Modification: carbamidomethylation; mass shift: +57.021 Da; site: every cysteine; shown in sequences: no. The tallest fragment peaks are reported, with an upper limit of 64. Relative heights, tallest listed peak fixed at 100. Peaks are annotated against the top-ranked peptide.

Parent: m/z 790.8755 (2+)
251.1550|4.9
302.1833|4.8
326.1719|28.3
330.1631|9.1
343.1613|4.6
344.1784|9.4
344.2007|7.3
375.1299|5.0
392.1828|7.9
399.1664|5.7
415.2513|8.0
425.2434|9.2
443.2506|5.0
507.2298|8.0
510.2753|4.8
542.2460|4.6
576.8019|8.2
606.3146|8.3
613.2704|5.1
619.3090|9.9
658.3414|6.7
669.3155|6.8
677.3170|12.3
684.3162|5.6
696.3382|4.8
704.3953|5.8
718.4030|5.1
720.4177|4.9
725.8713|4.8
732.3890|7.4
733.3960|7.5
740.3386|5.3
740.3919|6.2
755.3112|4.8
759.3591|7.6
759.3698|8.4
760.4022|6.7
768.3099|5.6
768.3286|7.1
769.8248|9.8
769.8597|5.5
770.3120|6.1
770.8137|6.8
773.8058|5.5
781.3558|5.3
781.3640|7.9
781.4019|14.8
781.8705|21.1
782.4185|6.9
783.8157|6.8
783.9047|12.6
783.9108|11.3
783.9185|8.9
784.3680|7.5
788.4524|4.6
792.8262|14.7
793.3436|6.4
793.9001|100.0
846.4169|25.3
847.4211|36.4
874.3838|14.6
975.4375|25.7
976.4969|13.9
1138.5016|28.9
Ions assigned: {"759.3698": "y6", "874.3838": "y7", "975.4375": "y8", "1138.5016": "y9", "344.1784": "b3", "443.2506": "b4", "606.3146": "b5", "326.1719": "b3-H2O", "425.2434": "b4-H2O", "415.2513": "a4", "781.8705": "p-H2O^2", "330.1631": "int(TEV)", "392.1828": "int(EVY)"}
Hits:
#1 ITEVYTDSYFNTK, very likely, 90%
Modifications: none; Theoretical neutral mass: 1579.7406 Da; Precursor error: -2.6 ppm; Bonds covered: 5 of 12; Neutral mass: 1579.736 Da; Residues the ladder does not order: I1-E3, S8-K13

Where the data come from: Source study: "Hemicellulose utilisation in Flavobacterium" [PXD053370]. Sampled organism(s): Flavobacterium sp. F52. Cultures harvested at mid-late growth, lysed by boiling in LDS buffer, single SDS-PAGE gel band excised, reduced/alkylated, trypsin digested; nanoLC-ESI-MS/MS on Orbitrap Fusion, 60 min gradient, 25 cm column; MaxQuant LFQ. Sample details: strain: DSM2064 (UW101); material: whole cells; medium: minimal A medium with xyloglucan. Protease: trypsin. Instrument of acquisition: Orbitrap Fusion.